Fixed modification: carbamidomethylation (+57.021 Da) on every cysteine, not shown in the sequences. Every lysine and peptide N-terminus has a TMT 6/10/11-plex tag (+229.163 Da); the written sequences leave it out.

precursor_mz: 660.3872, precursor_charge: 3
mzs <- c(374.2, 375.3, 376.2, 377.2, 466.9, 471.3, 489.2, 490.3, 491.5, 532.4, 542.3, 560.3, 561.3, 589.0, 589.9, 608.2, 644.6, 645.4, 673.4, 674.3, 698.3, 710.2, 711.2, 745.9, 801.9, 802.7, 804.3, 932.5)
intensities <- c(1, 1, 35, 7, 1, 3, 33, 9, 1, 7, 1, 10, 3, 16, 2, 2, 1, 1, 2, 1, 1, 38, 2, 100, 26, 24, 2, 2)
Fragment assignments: y1 (376.2); y2 (490.3); y6 (932.5); y10(2+) (801.9); b6(2+) (589.0); b8(2+) (710.2); b9(2+) (745.9); b10(2+) (802.7); y2 isotope (491.5)
Call: M[+15.9949]KALEEEIANK
Match probability: 0.99
Chemical formula: C78[13C]12H154N17[15N]3O26S
Monoisotopic mass: 1978.1377 Da
Mass error: +1.0 ppm
Matched intensity: 76%
Neutral mass: 1978.140 Da
Stretches of unproven order: K2-E5, E7-I8

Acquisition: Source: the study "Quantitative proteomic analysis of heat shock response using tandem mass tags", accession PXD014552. The sample comes from Saccharomyces cerevisiae. The sample: run type: fraction series; method: TMT 2-plex, multinotch SPS-MS3, Orbitrap Fusion; fraction: super-fraction 1. The fragment scans are low resolution (about ±0.5 m/z).